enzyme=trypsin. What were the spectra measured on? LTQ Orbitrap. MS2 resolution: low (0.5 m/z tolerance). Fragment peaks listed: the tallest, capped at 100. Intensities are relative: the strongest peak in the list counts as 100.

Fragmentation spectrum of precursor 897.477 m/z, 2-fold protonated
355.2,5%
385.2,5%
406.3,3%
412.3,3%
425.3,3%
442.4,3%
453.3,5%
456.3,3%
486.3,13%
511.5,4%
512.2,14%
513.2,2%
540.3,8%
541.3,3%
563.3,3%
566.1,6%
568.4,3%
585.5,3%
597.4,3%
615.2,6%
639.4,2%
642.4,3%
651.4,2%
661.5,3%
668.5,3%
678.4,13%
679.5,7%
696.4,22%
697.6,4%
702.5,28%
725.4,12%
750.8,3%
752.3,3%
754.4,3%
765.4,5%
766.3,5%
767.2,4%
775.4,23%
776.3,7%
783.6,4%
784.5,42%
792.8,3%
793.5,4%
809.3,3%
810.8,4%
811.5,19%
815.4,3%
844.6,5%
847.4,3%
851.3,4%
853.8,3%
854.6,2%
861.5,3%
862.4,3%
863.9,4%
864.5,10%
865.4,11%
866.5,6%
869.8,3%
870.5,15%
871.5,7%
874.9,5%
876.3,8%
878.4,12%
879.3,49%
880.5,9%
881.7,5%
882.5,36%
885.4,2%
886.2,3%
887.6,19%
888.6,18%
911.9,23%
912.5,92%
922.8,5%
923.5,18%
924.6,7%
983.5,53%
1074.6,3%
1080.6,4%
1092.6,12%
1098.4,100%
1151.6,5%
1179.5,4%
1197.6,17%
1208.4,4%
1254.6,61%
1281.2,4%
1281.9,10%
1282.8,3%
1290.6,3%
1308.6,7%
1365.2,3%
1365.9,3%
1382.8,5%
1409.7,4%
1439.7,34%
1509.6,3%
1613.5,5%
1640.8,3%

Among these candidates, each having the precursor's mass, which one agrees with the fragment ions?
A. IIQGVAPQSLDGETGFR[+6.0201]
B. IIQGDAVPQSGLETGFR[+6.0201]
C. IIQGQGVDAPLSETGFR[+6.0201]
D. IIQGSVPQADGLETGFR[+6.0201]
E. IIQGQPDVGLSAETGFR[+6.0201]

C. b and y ion matches: 15 for A, 14 for B, 26 for C, 12 for D and 17 for E.

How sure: 99%
Identified fragments:
mz,ion
1098.4,y10
912.5,y8
1254.6,y12
983.5,y9
784.5,y15++
882.5,b9
1439.7,y14
702.5,y6
775.4,y15-H2O++
696.4,b7
811.5,b8
1197.6,y11
512.2,a5
678.4,b7-H2O
486.3,y4
1092.6,b11
865.4,b9-NH3
864.5,b9-H2O
540.3,b5
1308.6,b13
866.5,b9-NH3 isotope
385.2,y3
355.2,b3
1382.8,y13
793.5,b8-H2O
1080.6,y10-H2O
1409.7,b14
697.6,b7 isotope
1290.6,b13-H2O
815.4,y7
412.3,b4
541.3,b5 isotope
1074.6,b11-H2O